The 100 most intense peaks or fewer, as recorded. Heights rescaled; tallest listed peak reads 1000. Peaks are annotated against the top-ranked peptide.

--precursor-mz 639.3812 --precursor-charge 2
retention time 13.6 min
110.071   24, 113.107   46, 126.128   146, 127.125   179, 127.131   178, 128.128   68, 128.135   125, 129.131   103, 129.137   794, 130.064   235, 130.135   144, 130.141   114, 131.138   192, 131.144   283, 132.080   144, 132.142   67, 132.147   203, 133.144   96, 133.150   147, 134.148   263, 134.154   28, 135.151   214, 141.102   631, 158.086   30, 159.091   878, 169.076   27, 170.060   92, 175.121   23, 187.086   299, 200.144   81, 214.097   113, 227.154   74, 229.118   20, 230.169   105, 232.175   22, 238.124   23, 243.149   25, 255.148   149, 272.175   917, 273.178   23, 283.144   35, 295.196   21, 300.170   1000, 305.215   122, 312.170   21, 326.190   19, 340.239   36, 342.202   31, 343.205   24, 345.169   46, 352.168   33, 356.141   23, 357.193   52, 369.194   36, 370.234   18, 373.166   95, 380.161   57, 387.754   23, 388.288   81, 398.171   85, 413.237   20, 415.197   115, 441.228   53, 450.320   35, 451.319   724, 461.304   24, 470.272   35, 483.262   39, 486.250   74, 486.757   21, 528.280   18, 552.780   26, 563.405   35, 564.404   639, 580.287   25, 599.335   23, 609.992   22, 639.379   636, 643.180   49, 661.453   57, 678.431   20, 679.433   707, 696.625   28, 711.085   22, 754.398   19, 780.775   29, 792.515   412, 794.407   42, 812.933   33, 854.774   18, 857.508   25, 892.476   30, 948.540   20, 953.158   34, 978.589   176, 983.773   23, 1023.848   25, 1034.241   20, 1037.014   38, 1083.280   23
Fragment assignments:
- reporter ion, 126.128
- reporter ion, 127.125
- reporter ion, 127.131
- reporter ion, 128.128
- reporter ion, 128.135
- reporter ion, 129.131
- reporter ion, 129.137
- reporter ion, 130.135
- reporter ion, 130.141
- reporter ion, 131.138
- reporter ion, 131.144
- reporter ion, 132.142
- reporter ion, 132.147
- reporter ion, 133.144
- reporter ion, 133.150
- reporter ion, 134.148
- reporter ion, 134.154
- reporter ion, 135.151
- Imm-W, 159.091
- LD internal, 229.118
- a2, 272.175
- a2 isotope, 273.178
- b2, 300.170
- cleaved tag, 305.215
- LDL internal, 342.202
- WW-CO internal, 345.169
- WW internal, 373.166
- y4-H2O++, 387.754
- WLD internal, 415.197
- y1, 451.319
- b3, 486.250
- WLDL internal, 528.280
- y2, 564.404
- b4, 599.335
- prec++, 639.379
- y3, 679.433
- y4, 792.515
- y5, 978.589
Sequence: LWWLDLK[TMTpro] (high, 90%)
Elemental formula: C58[13C]7H97N11[15N]2O13
Precursor mass error: -2.0 ppm
Intensity explained: 74%
Backbone bonds with an ion: 5 of 6
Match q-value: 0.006
Source protein: Hemopexin (HPX, P02790)
Position in protein: 380-386
Taxon: Homo sapiens
Order taken from the database: L1-W2

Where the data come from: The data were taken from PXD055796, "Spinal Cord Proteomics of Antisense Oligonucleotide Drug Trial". Sampled organism(s): Homo sapiens. Sample details: run type: fraction series; material: spinal cord tissue; extract: high-pH reversed-phase peptide fraction; fraction: 25. For digestion, trypsin was used. The fragmentation method was HCD, and the measurements were made on Orbitrap Astral.